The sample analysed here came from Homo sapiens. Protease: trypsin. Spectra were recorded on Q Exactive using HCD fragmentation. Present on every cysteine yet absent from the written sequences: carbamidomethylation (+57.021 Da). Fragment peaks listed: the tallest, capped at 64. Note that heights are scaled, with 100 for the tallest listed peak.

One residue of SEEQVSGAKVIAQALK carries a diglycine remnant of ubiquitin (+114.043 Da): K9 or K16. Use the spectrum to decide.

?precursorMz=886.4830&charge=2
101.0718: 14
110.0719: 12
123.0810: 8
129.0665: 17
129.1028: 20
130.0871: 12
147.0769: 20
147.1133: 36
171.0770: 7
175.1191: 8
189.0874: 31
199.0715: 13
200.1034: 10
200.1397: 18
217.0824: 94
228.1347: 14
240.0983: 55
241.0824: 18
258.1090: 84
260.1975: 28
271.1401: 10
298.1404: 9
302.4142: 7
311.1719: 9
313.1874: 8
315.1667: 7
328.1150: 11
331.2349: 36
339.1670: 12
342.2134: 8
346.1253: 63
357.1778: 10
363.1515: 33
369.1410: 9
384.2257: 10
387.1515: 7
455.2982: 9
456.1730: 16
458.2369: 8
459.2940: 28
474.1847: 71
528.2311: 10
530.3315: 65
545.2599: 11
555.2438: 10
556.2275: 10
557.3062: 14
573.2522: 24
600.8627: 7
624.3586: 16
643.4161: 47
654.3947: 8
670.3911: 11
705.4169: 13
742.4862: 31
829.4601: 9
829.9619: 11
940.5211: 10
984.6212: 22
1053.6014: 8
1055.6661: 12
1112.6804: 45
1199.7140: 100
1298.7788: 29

Looking at y1 at 147.1133, y5 at 530.3315 and y6 at 643.4161, the match is with K9, not with K16. The site turns out to be K9: SEEQVSGAK(+114.04)VIAQALK.

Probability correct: 99%
Peak identities: 147.1133 (y1); 260.1975 (y2); 331.2349 (y3); 459.2940 (y4); 530.3315 (y5); 643.4161 (y6); 742.4862 (y7); 984.6212 (y8); 1055.6661 (y9); 1112.6804 (y10); 1199.7140 (y11); 1298.7788 (y12); 217.0824 (b2); 346.1253 (b3); 474.1847 (b4); 573.2522 (b5); 129.1028 (y1-H2O); 130.0871 (y1-NH3); 705.4169 (y13-NH3^2+); 199.0715 (b2-H2O); 328.1150 (b3-H2O); 456.1730 (b4-H2O); 555.2438 (b5-H2O); 556.2275 (b5-NH3); 189.0874 (a2); 545.2599 (a5); 129.0665 (GA internal); 200.1034 (AQ internal); 200.1397 (QV-CO internal); 228.1347 (QV internal); 240.0983 (EQ-H2O internal); 258.1090 (EQ internal); 271.1401 (AQA internal); 313.1874 (IAQ internal); 315.1667 (QVS internal); 339.1670 (EQV-H2O internal); 342.2134 (K(+114.04)V internal); 357.1778 (EQV internal); 369.1410 (EEQ-H2O internal); 384.2257 (IAQA internal); 387.1515 (EEQ internal); 455.2982 (K(+114.04)VI internal); 458.2369 (SGAK(+114.04) internal); 101.0718 (immonium Q)